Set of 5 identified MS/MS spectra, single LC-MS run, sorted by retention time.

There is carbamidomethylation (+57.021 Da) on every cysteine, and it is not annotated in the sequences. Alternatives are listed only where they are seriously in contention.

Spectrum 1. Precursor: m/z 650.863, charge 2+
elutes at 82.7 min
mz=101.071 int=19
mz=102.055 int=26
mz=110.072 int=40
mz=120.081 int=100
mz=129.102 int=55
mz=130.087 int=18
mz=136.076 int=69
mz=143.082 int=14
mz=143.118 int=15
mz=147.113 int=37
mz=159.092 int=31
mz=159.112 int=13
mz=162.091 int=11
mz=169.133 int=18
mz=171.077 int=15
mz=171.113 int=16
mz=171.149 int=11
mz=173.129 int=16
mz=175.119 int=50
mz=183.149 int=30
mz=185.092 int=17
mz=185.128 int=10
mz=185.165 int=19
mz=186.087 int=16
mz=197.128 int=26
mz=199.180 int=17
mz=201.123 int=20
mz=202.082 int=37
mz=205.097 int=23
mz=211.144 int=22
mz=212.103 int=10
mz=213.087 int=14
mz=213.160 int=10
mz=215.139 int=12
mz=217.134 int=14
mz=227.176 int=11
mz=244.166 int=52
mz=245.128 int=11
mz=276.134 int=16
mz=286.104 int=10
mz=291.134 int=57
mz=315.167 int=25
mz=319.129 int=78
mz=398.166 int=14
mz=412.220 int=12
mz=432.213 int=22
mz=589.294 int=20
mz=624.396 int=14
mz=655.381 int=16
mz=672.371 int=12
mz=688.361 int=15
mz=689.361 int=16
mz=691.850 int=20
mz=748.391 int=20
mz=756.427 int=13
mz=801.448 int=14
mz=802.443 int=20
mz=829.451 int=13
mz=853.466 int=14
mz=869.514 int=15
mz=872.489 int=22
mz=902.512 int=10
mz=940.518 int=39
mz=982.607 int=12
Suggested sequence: KELQKELQER
ID confidence: very likely, 90%
Explained intensity: 10%
Peak annotations:
mz=101.071 int=19 [imm Q]
mz=102.055 int=26 [imm E]
mz=110.072 int=40 [unknown]
mz=120.081 int=100 [unknown]
mz=129.102 int=55 [unknown]
mz=130.087 int=18 [unknown]
mz=136.076 int=69 [unknown]
mz=143.082 int=14 [unknown]
mz=143.118 int=15 [unknown]
mz=147.113 int=37 [unknown]
mz=159.092 int=31 [unknown]
mz=159.112 int=13 [unknown]
mz=162.091 int=11 [unknown]
mz=169.133 int=18 [unknown]
mz=171.077 int=15 [unknown]
mz=171.113 int=16 [unknown]
mz=171.149 int=11 [unknown]
mz=173.129 int=16 [unknown]
mz=175.119 int=50 [y(1)]
mz=183.149 int=30 [unknown]
mz=185.092 int=17 [unknown]
mz=185.128 int=10 [unknown]
mz=185.165 int=19 [unknown]
mz=186.087 int=16 [unknown]
mz=197.128 int=26 [unknown]
mz=199.180 int=17 [unknown]
mz=201.123 int=20 [unknown]
mz=202.082 int=37 [unknown]
mz=205.097 int=23 [unknown]
mz=211.144 int=22 [unknown]
mz=212.103 int=10 [unknown]
mz=213.087 int=14 [unknown]
mz=213.160 int=10 [unknown]
mz=215.139 int=12 [unknown]
mz=217.134 int=14 [unknown]
mz=227.176 int=11 [unknown]
mz=244.166 int=52 [unknown]
mz=245.128 int=11 [unknown]
mz=276.134 int=16 [unknown]
mz=286.104 int=10 [unknown]
mz=291.134 int=57 [unknown]
mz=315.167 int=25 [unknown]
mz=319.129 int=78 [unknown]
mz=398.166 int=14 [unknown]
mz=412.220 int=12 [unknown]
mz=432.213 int=22 [unknown]
mz=589.294 int=20 [unknown]
mz=624.396 int=14 [unknown]
mz=655.381 int=16 [unknown]
mz=672.371 int=12 [unknown]
mz=688.361 int=15 [unknown]
mz=689.361 int=16 [unknown]
mz=691.850 int=20 [unknown]
mz=748.391 int=20 [unknown]
mz=756.427 int=13 [b(6)]
mz=801.448 int=14 [unknown]
mz=802.443 int=20 [y(6)]
mz=829.451 int=13 [unknown]
mz=853.466 int=14 [unknown]
mz=869.514 int=15 [b(7)]
mz=872.489 int=22 [unknown]
mz=902.512 int=10 [unknown]
mz=940.518 int=39 [unknown]
mz=982.607 int=12 [unknown]

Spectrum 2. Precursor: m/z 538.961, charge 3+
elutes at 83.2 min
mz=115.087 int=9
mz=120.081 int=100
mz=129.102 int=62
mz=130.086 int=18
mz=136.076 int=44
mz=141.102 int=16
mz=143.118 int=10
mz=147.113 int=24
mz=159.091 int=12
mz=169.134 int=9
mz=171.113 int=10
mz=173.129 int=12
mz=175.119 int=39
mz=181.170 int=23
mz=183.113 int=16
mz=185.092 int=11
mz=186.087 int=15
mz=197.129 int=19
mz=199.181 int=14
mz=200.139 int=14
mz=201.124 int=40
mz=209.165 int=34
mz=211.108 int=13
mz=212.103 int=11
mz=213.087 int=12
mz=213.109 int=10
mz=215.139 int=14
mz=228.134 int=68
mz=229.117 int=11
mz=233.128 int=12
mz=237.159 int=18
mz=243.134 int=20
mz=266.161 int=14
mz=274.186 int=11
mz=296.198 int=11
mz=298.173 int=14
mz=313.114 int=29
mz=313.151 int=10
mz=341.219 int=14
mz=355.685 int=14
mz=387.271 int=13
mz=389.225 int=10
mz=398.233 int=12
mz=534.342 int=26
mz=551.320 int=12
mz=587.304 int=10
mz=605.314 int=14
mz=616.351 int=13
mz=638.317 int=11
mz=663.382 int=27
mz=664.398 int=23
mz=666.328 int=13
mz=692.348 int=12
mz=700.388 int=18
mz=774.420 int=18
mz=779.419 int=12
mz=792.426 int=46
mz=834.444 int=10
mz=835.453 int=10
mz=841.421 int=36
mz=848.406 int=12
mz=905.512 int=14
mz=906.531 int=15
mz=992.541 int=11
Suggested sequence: HKPYPSIEEFLVR
ID confidence: near certain, 99%
Explained intensity: 32%
Peak annotations:
mz=115.087 int=9 [unknown]
mz=120.081 int=100 [imm F]
mz=129.102 int=62 [unknown]
mz=130.086 int=18 [unknown]
mz=136.076 int=44 [imm Y]
mz=141.102 int=16 [unknown]
mz=143.118 int=10 [unknown]
mz=147.113 int=24 [unknown]
mz=159.091 int=12 [unknown]
mz=169.134 int=9 [unknown]
mz=171.113 int=10 [unknown]
mz=173.129 int=12 [unknown]
mz=175.119 int=39 [y(1)]
mz=181.170 int=23 [unknown]
mz=183.113 int=16 [unknown]
mz=185.092 int=11 [unknown]
mz=186.087 int=15 [unknown]
mz=197.129 int=19 [unknown]
mz=199.181 int=14 [unknown]
mz=200.139 int=14 [unknown]
mz=201.124 int=40 [unknown]
mz=209.165 int=34 [unknown]
mz=211.108 int=13 [unknown]
mz=212.103 int=11 [unknown]
mz=213.087 int=12 [unknown]
mz=213.109 int=10 [unknown]
mz=215.139 int=14 [unknown]
mz=228.134 int=68 [unknown]
mz=229.117 int=11 [unknown]
mz=233.128 int=12 [unknown]
mz=237.159 int=18 [unknown]
mz=243.134 int=20 [unknown]
mz=266.161 int=14 [b(2)]
mz=274.186 int=11 [y(2)]
mz=296.198 int=11 [unknown]
mz=298.173 int=14 [unknown]
mz=313.114 int=29 [unknown]
mz=313.151 int=10 [unknown]
mz=341.219 int=14 [unknown]
mz=355.685 int=14 [b(6)²⁺]
mz=387.271 int=13 [y(3)]
mz=389.225 int=10 [unknown]
mz=398.233 int=12 [unknown]
mz=534.342 int=26 [y(4)]
mz=551.320 int=12 [unknown]
mz=587.304 int=10 [unknown]
mz=605.314 int=14 [b(5)-H2O]
mz=616.351 int=13 [unknown]
mz=638.317 int=11 [unknown]
mz=663.382 int=27 [y(5)]
mz=664.398 int=23 [unknown]
mz=666.328 int=13 [unknown]
mz=692.348 int=12 [b(6)-H2O]
mz=700.388 int=18 [unknown]
mz=774.420 int=18 [y(6)-H2O]
mz=779.419 int=12 [unknown]
mz=792.426 int=46 [y(6)]
mz=834.444 int=10 [unknown]
mz=835.453 int=10 [unknown]
mz=841.421 int=36 [unknown]
mz=848.406 int=12 [unknown]
mz=905.512 int=14 [y(7)]
mz=906.531 int=15 [unknown]
mz=992.541 int=11 [y(8)]

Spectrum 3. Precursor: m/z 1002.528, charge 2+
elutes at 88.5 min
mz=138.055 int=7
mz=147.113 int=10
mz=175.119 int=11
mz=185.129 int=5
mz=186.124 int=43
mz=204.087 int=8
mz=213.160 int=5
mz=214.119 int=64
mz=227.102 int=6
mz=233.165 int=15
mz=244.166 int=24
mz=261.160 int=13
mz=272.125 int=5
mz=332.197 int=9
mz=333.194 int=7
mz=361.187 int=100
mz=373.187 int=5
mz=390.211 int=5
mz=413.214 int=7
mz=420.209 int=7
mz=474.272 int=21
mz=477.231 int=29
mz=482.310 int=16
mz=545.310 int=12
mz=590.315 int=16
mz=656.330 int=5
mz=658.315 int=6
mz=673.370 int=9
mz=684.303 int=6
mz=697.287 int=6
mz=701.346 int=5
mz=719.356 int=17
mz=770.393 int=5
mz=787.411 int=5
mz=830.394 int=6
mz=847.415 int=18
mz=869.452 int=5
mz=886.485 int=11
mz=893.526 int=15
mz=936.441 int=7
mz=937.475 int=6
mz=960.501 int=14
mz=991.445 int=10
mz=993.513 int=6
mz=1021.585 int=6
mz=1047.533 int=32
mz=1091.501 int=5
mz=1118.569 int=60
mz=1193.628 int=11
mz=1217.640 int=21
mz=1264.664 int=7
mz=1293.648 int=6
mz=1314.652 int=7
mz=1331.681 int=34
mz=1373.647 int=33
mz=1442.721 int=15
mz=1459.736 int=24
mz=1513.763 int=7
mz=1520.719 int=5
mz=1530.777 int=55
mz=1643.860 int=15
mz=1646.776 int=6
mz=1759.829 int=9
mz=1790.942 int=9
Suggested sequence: NVFIAQNVASLQELGGSEK
ID confidence: near certain, 99%
Explained intensity: 75%
Peak annotations:
mz=138.055 int=7 [unknown]
mz=147.113 int=10 [y(1)]
mz=175.119 int=11 [unknown]
mz=185.129 int=5 [internal IA]
mz=186.124 int=43 [a(2)]
mz=204.087 int=8 [unknown]
mz=213.160 int=5 [unknown]
mz=214.119 int=64 [b(2)]
mz=227.102 int=6 [unknown]
mz=233.165 int=15 [internal FI-CO]
mz=244.166 int=24 [unknown]
mz=261.160 int=13 [internal FI]
mz=272.125 int=5 [unknown]
mz=332.197 int=9 [internal FIA]
mz=333.194 int=7 [a(3)]
mz=361.187 int=100 [b(3)]
mz=373.187 int=5 [unknown]
mz=390.211 int=5 [unknown]
mz=413.214 int=7 [internal AQNV]
mz=420.209 int=7 [y(4)]
mz=474.272 int=21 [b(4)]
mz=477.231 int=29 [y(5)]
mz=482.310 int=16 [unknown]
mz=545.310 int=12 [b(5)]
mz=590.315 int=16 [y(6)]
mz=656.330 int=5 [unknown]
mz=658.315 int=6 [unknown]
mz=673.370 int=9 [b(6)]
mz=684.303 int=6 [unknown]
mz=697.287 int=6 [unknown]
mz=701.346 int=5 [y(7)-H2O]
mz=719.356 int=17 [y(7)]
mz=770.393 int=5 [unknown]
mz=787.411 int=5 [b(7)]
mz=830.394 int=6 [y(8)-NH3]
mz=847.415 int=18 [y(8)]
mz=869.452 int=5 [b(8)-NH3]
mz=886.485 int=11 [b(8)]
mz=893.526 int=15 [unknown]
mz=936.441 int=7 [unknown]
mz=937.475 int=6 [unknown]
mz=960.501 int=14 [y(9)]
mz=991.445 int=10 [unknown]
mz=993.513 int=6 [precursor-H2O²⁺]
mz=1021.585 int=6 [unknown]
mz=1047.533 int=32 [y(10)]
mz=1091.501 int=5 [unknown]
mz=1118.569 int=60 [y(11)]
mz=1193.628 int=11 [unknown]
mz=1217.640 int=21 [y(12)]
mz=1264.664 int=7 [unknown]
mz=1293.648 int=6 [unknown]
mz=1314.652 int=7 [y(13)-NH3]
mz=1331.681 int=34 [y(13)]
mz=1373.647 int=33 [unknown]
mz=1442.721 int=15 [y(14)-NH3]
mz=1459.736 int=24 [y(14)]
mz=1513.763 int=7 [y(15)-NH3]
mz=1520.719 int=5 [unknown]
mz=1530.777 int=55 [y(15)]
mz=1643.860 int=15 [y(16)]
mz=1646.776 int=6 [unknown]
mz=1759.829 int=9 [unknown]
mz=1790.942 int=9 [y(17)]

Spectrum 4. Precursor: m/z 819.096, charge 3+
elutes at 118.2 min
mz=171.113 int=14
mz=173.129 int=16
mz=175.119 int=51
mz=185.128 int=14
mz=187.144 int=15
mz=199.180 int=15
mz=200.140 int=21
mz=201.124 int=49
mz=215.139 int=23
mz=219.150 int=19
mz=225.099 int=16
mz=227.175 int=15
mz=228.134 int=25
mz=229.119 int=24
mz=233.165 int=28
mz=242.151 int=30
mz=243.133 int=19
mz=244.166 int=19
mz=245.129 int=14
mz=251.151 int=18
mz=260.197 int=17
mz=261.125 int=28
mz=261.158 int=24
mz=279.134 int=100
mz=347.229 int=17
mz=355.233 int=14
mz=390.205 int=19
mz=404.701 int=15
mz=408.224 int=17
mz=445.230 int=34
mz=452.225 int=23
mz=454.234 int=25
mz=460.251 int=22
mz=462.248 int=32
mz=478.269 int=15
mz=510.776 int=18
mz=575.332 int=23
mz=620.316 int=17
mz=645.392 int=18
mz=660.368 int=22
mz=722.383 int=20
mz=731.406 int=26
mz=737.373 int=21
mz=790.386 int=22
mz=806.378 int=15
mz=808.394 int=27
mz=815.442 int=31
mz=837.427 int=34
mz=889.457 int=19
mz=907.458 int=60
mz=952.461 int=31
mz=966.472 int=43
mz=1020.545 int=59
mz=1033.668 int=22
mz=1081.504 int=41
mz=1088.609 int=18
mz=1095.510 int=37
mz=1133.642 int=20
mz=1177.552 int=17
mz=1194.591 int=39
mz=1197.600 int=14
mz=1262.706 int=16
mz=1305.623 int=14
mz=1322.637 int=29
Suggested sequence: SHINPTGTVLLQLENTMQMSLK
ID confidence: near certain, 99%
Explained intensity: 40%
Peak annotations:
mz=171.113 int=14 [unknown]
mz=173.129 int=16 [unknown]
mz=175.119 int=51 [unknown]
mz=185.128 int=14 [unknown]
mz=187.144 int=15 [unknown]
mz=199.180 int=15 [unknown]
mz=200.140 int=21 [unknown]
mz=201.124 int=49 [unknown]
mz=215.139 int=23 [unknown]
mz=219.150 int=19 [unknown]
mz=225.099 int=16 [b(2)]
mz=227.175 int=15 [unknown]
mz=228.134 int=25 [unknown]
mz=229.119 int=24 [unknown]
mz=233.165 int=28 [unknown]
mz=242.151 int=30 [unknown]
mz=243.133 int=19 [unknown]
mz=244.166 int=19 [unknown]
mz=245.129 int=14 [unknown]
mz=251.151 int=18 [unknown]
mz=260.197 int=17 [y(2)]
mz=261.125 int=28 [unknown]
mz=261.158 int=24 [unknown]
mz=279.134 int=100 [unknown]
mz=347.229 int=17 [y(3)]
mz=355.233 int=14 [internal LLQ]
mz=390.205 int=19 [unknown]
mz=404.701 int=15 [b(8)²⁺]
mz=408.224 int=17 [unknown]
mz=445.230 int=34 [b(9)-H2O²⁺]
mz=452.225 int=23 [b(4)]
mz=454.234 int=25 [b(9)²⁺]
mz=460.251 int=22 [unknown]
mz=462.248 int=32 [internal HINP]
mz=478.269 int=15 [y(4)]
mz=510.776 int=18 [b(10)²⁺]
mz=575.332 int=23 [unknown]
mz=620.316 int=17 [unknown]
mz=645.392 int=18 [unknown]
mz=660.368 int=22 [unknown]
mz=722.383 int=20 [unknown]
mz=731.406 int=26 [unknown]
mz=737.373 int=21 [y(6)]
mz=790.386 int=22 [b(8)-H2O]
mz=806.378 int=15 [unknown]
mz=808.394 int=27 [b(8)]
mz=815.442 int=31 [y(14)-H2O²⁺]
mz=837.427 int=34 [unknown]
mz=889.457 int=19 [b(9)-H2O]
mz=907.458 int=60 [b(9)]
mz=952.461 int=31 [y(8)]
mz=966.472 int=43 [unknown]
mz=1020.545 int=59 [b(10)]
mz=1033.668 int=22 [unknown]
mz=1081.504 int=41 [y(9)]
mz=1088.609 int=18 [unknown]
mz=1095.510 int=37 [unknown]
mz=1133.642 int=20 [b(11)]
mz=1177.552 int=17 [y(10)-NH3]
mz=1194.591 int=39 [y(10)]
mz=1197.600 int=14 [unknown]
mz=1262.706 int=16 [unknown]
mz=1305.623 int=14 [y(11)-NH3]
mz=1322.637 int=29 [y(11)]

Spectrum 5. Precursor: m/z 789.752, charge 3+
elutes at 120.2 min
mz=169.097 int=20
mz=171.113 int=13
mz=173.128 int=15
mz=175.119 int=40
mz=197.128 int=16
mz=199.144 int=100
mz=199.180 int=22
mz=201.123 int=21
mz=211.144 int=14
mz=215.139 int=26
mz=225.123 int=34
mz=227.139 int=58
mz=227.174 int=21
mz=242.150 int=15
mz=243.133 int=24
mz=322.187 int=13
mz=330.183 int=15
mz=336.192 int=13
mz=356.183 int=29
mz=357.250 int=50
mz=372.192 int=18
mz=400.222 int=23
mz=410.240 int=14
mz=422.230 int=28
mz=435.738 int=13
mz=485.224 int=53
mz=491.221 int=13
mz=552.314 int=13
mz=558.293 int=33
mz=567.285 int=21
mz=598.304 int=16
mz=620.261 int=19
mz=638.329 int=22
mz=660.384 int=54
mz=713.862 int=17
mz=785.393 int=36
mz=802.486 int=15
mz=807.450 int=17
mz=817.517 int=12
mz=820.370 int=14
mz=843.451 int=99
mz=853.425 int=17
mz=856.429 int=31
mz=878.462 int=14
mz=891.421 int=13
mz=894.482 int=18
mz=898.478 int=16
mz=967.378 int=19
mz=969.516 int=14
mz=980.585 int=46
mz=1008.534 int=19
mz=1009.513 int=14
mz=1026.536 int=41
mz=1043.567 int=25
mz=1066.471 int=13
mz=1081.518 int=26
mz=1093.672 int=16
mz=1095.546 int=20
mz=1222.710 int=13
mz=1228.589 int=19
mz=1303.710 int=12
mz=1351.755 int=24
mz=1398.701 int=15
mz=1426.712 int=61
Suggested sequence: ELPRPEMPMFLGLAFATQYR
ID confidence: very likely, 90%
Explained intensity: 26%
Peak annotations:
mz=169.097 int=20 [unknown]
mz=171.113 int=13 [unknown]
mz=173.128 int=15 [unknown]
mz=175.119 int=40 [y(1)]
mz=197.128 int=16 [unknown]
mz=199.144 int=100 [unknown]
mz=199.180 int=22 [unknown]
mz=201.123 int=21 [unknown]
mz=211.144 int=14 [unknown]
mz=215.139 int=26 [a(2)]
mz=225.123 int=34 [b(2)-H2O]
mz=227.139 int=58 [unknown]
mz=227.174 int=21 [unknown]
mz=242.150 int=15 [internal GLA]
mz=243.133 int=24 [b(2)]
mz=322.187 int=13 [unknown]
mz=330.183 int=15 [unknown]
mz=336.192 int=13 [unknown]
mz=356.183 int=29 [unknown]
mz=357.250 int=50 [unknown]
mz=372.192 int=18 [unknown]
mz=400.222 int=23 [unknown]
mz=410.240 int=14 [unknown]
mz=422.230 int=28 [unknown]
mz=435.738 int=13 [unknown]
mz=485.224 int=53 [unknown]
mz=491.221 int=13 [unknown]
mz=552.314 int=13 [unknown]
mz=558.293 int=33 [unknown]
mz=567.285 int=21 [y(4)]
mz=598.304 int=16 [unknown]
mz=620.261 int=19 [unknown]
mz=638.329 int=22 [y(5)]
mz=660.384 int=54 [unknown]
mz=713.862 int=17 [unknown]
mz=785.393 int=36 [y(6)]
mz=802.486 int=15 [unknown]
mz=807.450 int=17 [unknown]
mz=817.517 int=12 [unknown]
mz=820.370 int=14 [unknown]
mz=843.451 int=99 [unknown]
mz=853.425 int=17 [b(7)]
mz=856.429 int=31 [y(7)]
mz=878.462 int=14 [unknown]
mz=891.421 int=13 [unknown]
mz=894.482 int=18 [unknown]
mz=898.478 int=16 [unknown]
mz=967.378 int=19 [unknown]
mz=969.516 int=14 [y(8)]
mz=980.585 int=46 [unknown]
mz=1008.534 int=19 [y(9)-H2O]
mz=1009.513 int=14 [y(9)-NH3]
mz=1026.536 int=41 [y(9)]
mz=1043.567 int=25 [unknown]
mz=1066.471 int=13 [unknown]
mz=1081.518 int=26 [b(9)]
mz=1093.672 int=16 [unknown]
mz=1095.546 int=20 [unknown]
mz=1222.710 int=13 [unknown]
mz=1228.589 int=19 [b(10)]
mz=1303.710 int=12 [unknown]
mz=1351.755 int=24 [unknown]
mz=1398.701 int=15 [b(12)]
mz=1426.712 int=61 [unknown]

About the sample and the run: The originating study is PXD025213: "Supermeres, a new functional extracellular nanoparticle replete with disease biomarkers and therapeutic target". Species: Homo sapiens. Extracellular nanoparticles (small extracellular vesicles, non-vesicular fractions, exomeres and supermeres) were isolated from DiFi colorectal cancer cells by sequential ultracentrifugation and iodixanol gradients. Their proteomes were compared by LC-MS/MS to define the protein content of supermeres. Proteolysis was carried out with trypsin. Acquisition details: instrument Q Exactive Plus, fragmentation HCD.